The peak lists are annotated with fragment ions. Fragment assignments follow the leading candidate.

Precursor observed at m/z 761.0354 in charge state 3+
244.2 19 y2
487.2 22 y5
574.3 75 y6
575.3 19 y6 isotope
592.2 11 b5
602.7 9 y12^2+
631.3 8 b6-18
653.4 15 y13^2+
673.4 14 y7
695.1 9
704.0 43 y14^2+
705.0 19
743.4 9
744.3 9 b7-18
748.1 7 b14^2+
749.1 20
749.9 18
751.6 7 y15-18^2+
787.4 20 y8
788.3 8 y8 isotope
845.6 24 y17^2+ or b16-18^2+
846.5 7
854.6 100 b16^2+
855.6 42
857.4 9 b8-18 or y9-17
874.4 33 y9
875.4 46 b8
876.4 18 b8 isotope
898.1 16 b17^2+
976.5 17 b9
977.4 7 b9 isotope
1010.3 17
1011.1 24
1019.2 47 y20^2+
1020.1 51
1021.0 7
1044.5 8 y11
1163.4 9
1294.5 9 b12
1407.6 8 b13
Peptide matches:
1. MITDMGLLTTC(+57.02)GLSNVSN(+0.98)GAPK [95%]
Theoretical neutral mass: 2280.0800 Da
Error: +1.9 ppm
Share of listed intensity explained: 73%
Taxon: Eubacterium limosum

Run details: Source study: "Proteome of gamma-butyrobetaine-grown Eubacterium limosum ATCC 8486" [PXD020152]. Sampled organism(s): Eubacterium limosum. Conditions of this sample: strain: ATCC 8486; genome: CP019962.1; material: cells; treatment: gamma-butyrobetaine as growth substrate; dose: 50 mM; medium: defined anaerobic low salt medium. Cleaved with trypsin. Spectrometer: Orbitrap Fusion. Low-resolution MS/MS; allow 0.5 m/z on fragment masses.